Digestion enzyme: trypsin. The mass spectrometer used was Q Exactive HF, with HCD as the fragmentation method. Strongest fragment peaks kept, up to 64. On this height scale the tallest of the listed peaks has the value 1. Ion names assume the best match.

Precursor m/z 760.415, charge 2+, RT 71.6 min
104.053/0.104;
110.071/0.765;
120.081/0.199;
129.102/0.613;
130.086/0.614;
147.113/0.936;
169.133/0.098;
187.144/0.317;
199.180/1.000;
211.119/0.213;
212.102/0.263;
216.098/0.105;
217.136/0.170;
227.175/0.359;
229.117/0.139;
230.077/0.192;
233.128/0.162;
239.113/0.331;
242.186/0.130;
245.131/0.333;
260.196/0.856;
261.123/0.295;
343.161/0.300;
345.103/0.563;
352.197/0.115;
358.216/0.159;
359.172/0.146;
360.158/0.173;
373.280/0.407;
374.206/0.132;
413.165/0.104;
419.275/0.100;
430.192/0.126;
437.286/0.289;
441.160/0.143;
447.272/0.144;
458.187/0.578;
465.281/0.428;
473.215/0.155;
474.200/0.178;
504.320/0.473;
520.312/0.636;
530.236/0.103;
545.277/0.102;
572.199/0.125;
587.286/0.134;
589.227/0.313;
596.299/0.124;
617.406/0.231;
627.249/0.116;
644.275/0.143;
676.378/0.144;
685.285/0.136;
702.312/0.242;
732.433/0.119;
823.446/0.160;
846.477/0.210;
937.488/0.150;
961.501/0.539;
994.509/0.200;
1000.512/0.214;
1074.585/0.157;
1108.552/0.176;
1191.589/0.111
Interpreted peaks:
| m/z | ion |
|---|---|
| 147.113 | y1 +K |
| 260.196 | y2 +L |
| 520.312 | y4 +PY |
| 545.277 | b5 |
| 1000.512 | b9 |
| 129.102 | y1-H2O |
| 130.086 | y1-NH3 |
| 242.186 | y2-H2O |
| 104.053 | imm M |
Putative peptide: KGMLDQIVDPYLK - 0.90
Chemical formula: C69H114N16O20S; Calculated mass: 1518.8116 Da; Cleavages seen: 4 of 12; Measured neutral mass: 1518.815 Da